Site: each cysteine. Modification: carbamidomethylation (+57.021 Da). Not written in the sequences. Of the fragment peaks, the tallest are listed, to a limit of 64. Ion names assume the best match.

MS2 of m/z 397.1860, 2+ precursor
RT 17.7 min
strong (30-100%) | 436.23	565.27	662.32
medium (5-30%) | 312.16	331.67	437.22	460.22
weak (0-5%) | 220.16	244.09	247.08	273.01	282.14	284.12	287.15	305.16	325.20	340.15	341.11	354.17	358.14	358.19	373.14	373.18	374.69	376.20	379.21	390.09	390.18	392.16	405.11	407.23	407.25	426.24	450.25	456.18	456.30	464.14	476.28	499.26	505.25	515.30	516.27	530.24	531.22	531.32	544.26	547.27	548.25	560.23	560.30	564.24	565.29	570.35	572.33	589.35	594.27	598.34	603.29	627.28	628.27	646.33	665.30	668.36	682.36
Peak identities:
- y3+, 379.21
- y4+, 436.23
- y5+, 565.27
- y6+, 662.32
- y6++, 331.67
- b3+, 358.14
- y2-NH3+, 305.16
- y5-H2O+, 547.27
- internal EGG, 244.09
Best candidate: MPEGGFR
Match probability: 98%
Theoretical neutral mass: 792.3589 Da
Precursor error: -1.8 ppm
Bond coverage: 4 of 6

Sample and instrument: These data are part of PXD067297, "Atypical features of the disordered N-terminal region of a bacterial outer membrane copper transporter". Sample organism: Caulobacter vibrioides NA1000. The sample: strain: NA1000; medium: PYE. Proteins were cut into peptides with trypsin. Mass spectrometer: timsTOF Pro.